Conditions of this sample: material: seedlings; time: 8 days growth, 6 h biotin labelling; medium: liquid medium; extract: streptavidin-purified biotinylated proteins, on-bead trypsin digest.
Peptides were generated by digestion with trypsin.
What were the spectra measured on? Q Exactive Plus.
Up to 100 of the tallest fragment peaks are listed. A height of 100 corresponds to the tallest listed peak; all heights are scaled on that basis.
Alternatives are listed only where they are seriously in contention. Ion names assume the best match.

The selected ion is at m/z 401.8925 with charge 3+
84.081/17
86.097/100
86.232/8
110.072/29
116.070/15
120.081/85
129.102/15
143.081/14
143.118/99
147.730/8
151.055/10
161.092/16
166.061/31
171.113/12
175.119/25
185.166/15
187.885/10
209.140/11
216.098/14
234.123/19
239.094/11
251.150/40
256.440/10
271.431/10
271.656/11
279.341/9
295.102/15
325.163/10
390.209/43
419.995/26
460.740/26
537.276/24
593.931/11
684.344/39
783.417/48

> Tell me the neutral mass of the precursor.
By the relation M = (m/z − 1.00728) × 3, M is 1202.656 Da.

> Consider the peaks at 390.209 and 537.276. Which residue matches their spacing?
They sit 147.067 apart, and that matches phenylalanine (F) (residue mass 147.068).

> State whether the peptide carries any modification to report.
No, nothing to report.

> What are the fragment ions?
175.12,y1 +R
390.21,y3 +SQ
537.28,y4 +F
684.34,y5 +F
783.42,y6 +V
460.74,y7 2+ +H
171.11,b2 +GL
143.12,a2
216.10,internal SQ
251.15,internal IH
86.10,imm(L/I)
110.07,imm(H)
120.08,imm(F)

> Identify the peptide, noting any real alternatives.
{"GLIHVFFSQR": "confident"}

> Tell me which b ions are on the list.
b2.

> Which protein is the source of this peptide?
Peroxisomal fatty acid beta-oxidation multifunctional protein MFP2 (MFP2, Q9ZPI5), residues 285 to 294 (not unique: other genes encoding it, 3).

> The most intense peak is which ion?
m/z: 86.097 | Ion: imm(L/I) | Description: the immonium ion of leucine or isoleucine